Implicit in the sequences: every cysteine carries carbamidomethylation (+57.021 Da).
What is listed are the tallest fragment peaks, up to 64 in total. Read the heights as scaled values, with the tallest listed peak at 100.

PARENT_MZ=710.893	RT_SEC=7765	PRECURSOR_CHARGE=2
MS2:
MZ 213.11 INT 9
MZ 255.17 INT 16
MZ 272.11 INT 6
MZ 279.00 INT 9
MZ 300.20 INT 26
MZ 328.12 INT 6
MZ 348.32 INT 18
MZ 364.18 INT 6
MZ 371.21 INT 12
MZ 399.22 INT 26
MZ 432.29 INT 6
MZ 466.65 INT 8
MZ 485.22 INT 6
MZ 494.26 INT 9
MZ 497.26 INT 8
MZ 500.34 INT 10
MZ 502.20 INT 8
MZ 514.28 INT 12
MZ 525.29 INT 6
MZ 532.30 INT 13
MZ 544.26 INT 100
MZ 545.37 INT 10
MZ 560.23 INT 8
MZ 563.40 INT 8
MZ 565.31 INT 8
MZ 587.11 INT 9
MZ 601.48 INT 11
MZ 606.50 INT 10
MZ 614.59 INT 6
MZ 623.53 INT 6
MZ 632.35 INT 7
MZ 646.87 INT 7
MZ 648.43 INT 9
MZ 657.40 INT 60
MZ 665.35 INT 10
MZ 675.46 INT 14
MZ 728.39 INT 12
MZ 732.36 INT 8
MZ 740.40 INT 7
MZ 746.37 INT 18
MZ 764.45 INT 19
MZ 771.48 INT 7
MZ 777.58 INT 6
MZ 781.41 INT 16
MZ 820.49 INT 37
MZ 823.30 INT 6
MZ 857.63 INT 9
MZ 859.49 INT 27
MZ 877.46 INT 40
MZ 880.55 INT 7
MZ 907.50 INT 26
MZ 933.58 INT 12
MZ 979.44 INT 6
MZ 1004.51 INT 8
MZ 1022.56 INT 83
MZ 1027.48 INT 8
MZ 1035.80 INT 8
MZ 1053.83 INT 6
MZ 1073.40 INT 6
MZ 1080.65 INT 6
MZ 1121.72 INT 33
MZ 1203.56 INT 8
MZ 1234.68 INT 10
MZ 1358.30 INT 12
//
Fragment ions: 272.11 a3; 300.20 b3; 348.32 y4; 371.21 a4; 399.22 b4; 497.26 b5-NH3; 514.28 b5; 544.26 y6; 545.37 y6 13C; 601.48 b6; 657.40 y7; 746.37 b7-H2O; 764.45 b7; 820.49 y8; 859.49 b8-H2O; 877.46 b8; 907.50 y9; 1004.51 y10-H2O; 1022.56 y10; 1121.72 y11; 1234.68 y12
Peptide call: SVLVDSYLPVSGGK
Probability: 99%
Mods: none
Measured neutral mass: 1419.771 Da
Order taken from the database: S1-V2, P9-V10, S11-K14

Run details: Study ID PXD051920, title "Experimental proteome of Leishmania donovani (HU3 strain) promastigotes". Sample origin: Leishmania donovani. Sample conditions: strain: HU3; material: promastigote cells; time: mid-logarithmic growth phase; medium: RPMI with 10% fetal bovine serum and hemin. Peptides were generated by digestion with trypsin. Mass spectrometer used: LTQ Orbitrap Velos. The fragment scans are low resolution (about ±0.5 m/z).